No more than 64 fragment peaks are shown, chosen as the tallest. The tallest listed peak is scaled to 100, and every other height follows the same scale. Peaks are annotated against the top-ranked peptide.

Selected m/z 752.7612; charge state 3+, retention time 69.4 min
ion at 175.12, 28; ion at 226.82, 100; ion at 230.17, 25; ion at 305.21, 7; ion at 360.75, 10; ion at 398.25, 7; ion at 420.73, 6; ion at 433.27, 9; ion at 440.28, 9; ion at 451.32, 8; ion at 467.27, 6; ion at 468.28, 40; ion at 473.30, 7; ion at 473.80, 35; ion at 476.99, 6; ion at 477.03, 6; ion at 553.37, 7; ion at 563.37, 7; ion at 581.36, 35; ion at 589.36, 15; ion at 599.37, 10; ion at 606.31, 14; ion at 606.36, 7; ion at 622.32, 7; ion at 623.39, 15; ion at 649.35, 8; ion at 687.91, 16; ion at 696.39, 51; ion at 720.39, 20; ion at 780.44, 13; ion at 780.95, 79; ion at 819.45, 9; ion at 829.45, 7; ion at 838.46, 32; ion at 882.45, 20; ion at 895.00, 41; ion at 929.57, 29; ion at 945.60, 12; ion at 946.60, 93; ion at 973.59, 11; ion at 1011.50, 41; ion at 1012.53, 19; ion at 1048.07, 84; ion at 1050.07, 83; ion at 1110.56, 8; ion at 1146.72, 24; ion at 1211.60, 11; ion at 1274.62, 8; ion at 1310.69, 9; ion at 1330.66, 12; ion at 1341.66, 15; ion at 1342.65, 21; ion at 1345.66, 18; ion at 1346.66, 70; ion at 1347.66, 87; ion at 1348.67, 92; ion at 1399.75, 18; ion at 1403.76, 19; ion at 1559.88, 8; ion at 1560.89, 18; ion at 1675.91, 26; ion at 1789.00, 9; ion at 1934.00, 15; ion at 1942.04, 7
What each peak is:
y1+	175.12
y3++	360.75
y5+	946.60
y5++	473.80
y7+	1146.72
y8++	623.39
y9++	687.91
y11+	1560.89
y11++	780.95
y12+	1675.91
y12++	838.46
y13+	1789.00
y13++	895.00
b1+	468.28
b2+	581.36
b3+	696.39
b5+	882.45
b6+	1011.50
b7+	1110.56
b8+	1211.60
y5-NH3+	929.57
y12-H2O++	829.45
a1+	440.28
a2+	553.37
whole tag	305.21
Interpretation: (+304.21)-YLN(+0.98)GEEVTVPELK(+304.21)R (high)
Modifications: a TMTpro tag on the N-terminus, deamidation on N3 and a TMTpro tag on K13
Molecular formula: C89[13C]14H168N20[15N]4O31
Calculated monoisotopic mass: 2255.2658 Da
Share of listed intensity explained: 43%
From protein: Elongation factor G 1 (fusA1, Q6MJ13)
Residues: 235-248
Protein's organism: Bdellovibrio bacteriovorus
Precursor neutral mass: 2255.262 Da
Order taken from the database: G4-E5, P10-E11, L12-K13

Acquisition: Proteins were digested with trypsin. For these measurements the instrument was Orbitrap Fusion Lumos.